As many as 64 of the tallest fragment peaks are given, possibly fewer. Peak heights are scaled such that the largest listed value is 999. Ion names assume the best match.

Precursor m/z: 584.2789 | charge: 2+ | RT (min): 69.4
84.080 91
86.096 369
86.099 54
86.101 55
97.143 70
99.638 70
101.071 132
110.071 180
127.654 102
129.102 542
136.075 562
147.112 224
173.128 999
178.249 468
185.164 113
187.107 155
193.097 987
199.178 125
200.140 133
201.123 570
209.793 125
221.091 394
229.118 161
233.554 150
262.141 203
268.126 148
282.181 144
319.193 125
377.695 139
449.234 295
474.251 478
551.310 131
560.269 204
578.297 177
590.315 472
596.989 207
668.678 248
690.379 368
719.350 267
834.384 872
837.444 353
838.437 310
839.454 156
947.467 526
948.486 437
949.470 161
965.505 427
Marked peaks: imm K-NH3 at 84.080 | imm L/I at 86.096 | y1-H2O at 129.102 | imm Y at 136.075 | y1 at 147.112 | a2 at 193.097 | b2 at 221.091 | y2 at 262.141 | y6 at 590.315 | y7 at 719.350 | y8 at 834.384 | y9 at 947.467
Call: GYLDEGSAIDK, 99%
Mods: none | Molecular formula: C50H78N12O20 | Theoretical neutral mass: 1166.5455 Da | Mass error: -2.0 ppm | Backbone bonds with an ion: 6 of 10
Looks chimeric with: TVQFLQSQSK [z=2] - b2 at 201.123 | y4 at 449.234 | y6 at 690.379 | y7 at 837.444 | y8 at 965.505

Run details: Recorded for this sample: organism: Saccharomyces cerevisiae. The proteins were cleaved with trypsin. Peptides were fragmented with HCD.